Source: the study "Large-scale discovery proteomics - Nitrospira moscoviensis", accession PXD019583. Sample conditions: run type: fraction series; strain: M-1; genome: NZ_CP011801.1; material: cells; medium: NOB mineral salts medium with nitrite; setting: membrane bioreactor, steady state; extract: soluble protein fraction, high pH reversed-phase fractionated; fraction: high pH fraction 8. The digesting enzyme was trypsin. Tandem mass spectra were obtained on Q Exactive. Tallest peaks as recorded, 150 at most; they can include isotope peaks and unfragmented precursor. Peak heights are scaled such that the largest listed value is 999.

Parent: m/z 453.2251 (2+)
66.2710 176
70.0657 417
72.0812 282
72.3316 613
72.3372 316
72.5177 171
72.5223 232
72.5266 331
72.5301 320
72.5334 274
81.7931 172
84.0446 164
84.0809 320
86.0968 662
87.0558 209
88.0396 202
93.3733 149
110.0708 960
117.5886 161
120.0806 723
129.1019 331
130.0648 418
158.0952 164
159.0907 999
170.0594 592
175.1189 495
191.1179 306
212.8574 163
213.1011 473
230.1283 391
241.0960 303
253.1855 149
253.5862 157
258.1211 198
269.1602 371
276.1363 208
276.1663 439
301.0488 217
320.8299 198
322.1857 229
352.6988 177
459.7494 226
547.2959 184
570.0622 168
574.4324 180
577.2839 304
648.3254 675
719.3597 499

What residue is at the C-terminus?
R = arginine.

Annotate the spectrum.
175.1189	y1
276.1663	y2
577.2839	y5
648.3254	y6
719.3597	y7
258.1211	b2
158.0952	y1-NH3
230.1283	a2
84.0446	imm E-H2O
159.0907	imm W

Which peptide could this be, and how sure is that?
WAATAETR (prob. 0.99)